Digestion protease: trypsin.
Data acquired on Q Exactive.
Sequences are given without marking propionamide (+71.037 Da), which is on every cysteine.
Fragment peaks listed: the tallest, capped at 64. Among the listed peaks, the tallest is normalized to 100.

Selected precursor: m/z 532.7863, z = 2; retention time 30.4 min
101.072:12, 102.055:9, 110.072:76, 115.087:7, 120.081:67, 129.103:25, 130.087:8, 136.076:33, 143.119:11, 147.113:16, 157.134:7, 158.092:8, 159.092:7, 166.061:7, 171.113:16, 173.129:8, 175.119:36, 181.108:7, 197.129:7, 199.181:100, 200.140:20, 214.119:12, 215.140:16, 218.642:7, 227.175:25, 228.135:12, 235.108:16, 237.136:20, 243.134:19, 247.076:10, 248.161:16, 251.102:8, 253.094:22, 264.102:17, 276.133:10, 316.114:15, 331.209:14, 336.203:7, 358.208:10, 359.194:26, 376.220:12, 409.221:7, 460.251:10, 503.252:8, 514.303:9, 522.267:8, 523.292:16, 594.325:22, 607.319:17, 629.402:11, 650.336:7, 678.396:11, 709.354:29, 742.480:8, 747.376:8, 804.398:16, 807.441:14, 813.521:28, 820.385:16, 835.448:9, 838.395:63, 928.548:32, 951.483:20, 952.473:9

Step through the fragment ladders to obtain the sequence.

The uncharged mass of the precursor at m/z 532.7863 (2+) is 1063.558 Da.

y ions read from the C-terminal end; the starting point is water plus a proton (19.018):
y1 147.113: +128.095 = K
y2 248.161: +101.048 = T
y3 376.220: +128.059 = Q
y4 523.292: +147.072 = F
y5 594.325: +71.033 = A
y6 709.354: +115.029 = D
y7 838.395: +129.041 = E
y8 951.483: +113.088 = L/I
What is left from the last y ion to MH+: 113.08 = L/I

The matched sequence, LLEDAFQTK, has a theoretical mass of 1063.555 Da. Caveat: nothing in these steps tells L from I.

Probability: 0.99
Annotation: 101.072: Q immonium; 102.055: E immonium; 120.081: F immonium; 129.103: y1-H2O; 130.087: y1-NH3; 147.113: y1; 199.181: a2; 227.175: b2; 248.161: y2; 316.114: int EDA; 358.208: y3-H2O; 359.194: y3-NH3; 376.220: y3; 523.292: y4; 594.325: y5; 709.354: y6; 820.385: y7-H2O; 838.395: y7; 951.483: y8
Apparently also in the isolation window: VHVMSHALHYGTSVFEGVR (4+), giving 175.119: y1; 237.136: b2; 331.209: y3; 336.203: b3; 460.251: y4; 607.319: y5